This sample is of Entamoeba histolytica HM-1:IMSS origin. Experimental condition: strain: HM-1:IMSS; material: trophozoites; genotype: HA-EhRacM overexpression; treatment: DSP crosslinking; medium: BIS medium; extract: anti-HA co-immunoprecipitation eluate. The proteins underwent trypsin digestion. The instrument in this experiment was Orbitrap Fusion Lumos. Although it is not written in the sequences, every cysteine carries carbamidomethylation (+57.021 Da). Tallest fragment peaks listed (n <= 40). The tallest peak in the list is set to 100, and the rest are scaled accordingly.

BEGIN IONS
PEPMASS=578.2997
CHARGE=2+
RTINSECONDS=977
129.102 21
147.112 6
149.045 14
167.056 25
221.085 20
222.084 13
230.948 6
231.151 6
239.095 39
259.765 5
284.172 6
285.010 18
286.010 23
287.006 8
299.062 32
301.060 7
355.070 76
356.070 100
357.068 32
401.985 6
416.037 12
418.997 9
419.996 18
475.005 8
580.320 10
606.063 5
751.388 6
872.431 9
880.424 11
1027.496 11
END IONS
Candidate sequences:
1. KFEGNPAGAHK, probability 90%
Monoisotopic mass: 1154.5833 Da; Precursor mass error: +1.4 ppm; Explained intensity: 14%; Bond coverage: 6 of 10; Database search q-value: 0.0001; Source protein: NADP-dependent alcohol dehydrogenase 3 (ADH3, Q24857); Protein positions: 359-369; Taxon: Entamoeba histolytica; Neutral mass: 1154.585 Da
Interpreted peaks:
y1-H2O 129.102
y10 1027.496
y9 880.424
y6 580.320
b9 872.431
y1 147.112
y8 751.388
y2 284.172